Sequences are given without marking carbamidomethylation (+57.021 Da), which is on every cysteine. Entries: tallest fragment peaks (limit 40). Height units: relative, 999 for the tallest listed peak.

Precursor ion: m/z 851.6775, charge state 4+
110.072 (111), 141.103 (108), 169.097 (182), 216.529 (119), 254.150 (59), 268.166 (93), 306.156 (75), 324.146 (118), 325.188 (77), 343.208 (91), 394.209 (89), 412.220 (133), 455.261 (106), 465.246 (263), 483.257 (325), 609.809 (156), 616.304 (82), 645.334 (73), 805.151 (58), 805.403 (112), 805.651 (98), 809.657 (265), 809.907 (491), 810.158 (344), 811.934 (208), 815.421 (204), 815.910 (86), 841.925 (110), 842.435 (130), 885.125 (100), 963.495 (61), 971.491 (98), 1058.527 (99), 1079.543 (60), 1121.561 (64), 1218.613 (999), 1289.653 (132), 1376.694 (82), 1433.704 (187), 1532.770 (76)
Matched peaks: {"imm. H": 110.072, "a2": 141.103, "b2": 169.097, "b3": 306.156, "y31++++": 809.657, "y31++++ isotope": 809.907, "y31++++ 2nd isotope": 810.158, "y16++": 811.934, "y26+++": 885.125, "y29+++": 971.491, "y11": 1058.527}
Peptide: APHWTSAPLTEASAHSHPPEIKDQGGAGEGLVR [60%]
Precursor neutral mass: 3402.681 Da

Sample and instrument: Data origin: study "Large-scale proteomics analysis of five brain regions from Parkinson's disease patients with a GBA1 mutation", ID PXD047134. Species: Homo sapiens. Recorded for this sample: material: brain tissue; clinical group: idiopathic Parkinson's disease. Proteolytic enzyme: trypsin. Peptides were fragmented with HCD and the spectra were recorded on Q Exactive HF.